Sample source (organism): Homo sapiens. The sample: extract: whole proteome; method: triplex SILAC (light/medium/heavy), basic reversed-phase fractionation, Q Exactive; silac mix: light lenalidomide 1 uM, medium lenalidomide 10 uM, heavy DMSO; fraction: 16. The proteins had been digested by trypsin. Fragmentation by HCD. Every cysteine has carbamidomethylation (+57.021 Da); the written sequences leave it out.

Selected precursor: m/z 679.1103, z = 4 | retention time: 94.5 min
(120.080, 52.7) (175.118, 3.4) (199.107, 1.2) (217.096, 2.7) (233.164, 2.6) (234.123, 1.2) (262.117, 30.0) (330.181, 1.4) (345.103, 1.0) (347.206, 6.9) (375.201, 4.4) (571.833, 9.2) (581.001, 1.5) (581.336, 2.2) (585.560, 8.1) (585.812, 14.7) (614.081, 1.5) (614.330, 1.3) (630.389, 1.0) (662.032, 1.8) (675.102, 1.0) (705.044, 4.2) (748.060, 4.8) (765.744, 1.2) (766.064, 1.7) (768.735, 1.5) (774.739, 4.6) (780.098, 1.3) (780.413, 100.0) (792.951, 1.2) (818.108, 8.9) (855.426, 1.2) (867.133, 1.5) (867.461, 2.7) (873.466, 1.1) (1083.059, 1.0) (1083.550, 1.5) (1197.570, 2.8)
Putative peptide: GGFLPEEQDRLLSELRNEIQTLR, probability 0.99
Theoretical neutral mass: 2712.4195 Da
Mass error: -2.7 ppm
Intensity explained: 82%
Bonds covered: 12 of 22
Protein's organism: Homo sapiens
Measured neutral mass: 2712.412 Da
Residues whose order the peaks leave open: Q8-D9, L11-E14, L15-R16, N17-E18, I19-L22
Peak labels:
780.413 → y19^3
120.080 → imm. F
262.117 → b3
571.833 → y9^2
818.108 → y20^3
347.206 → a4
748.060 → y18^3
375.201 → b4
705.044 → y17^3
175.118 → y1
867.461 → y21^3 13C
581.336 → y14^3 13C
662.032 → y16^3
867.133 → y21^3
581.001 → y14^3
234.123 → a3
792.951 → y13^2
873.466 → y7
630.389 → y5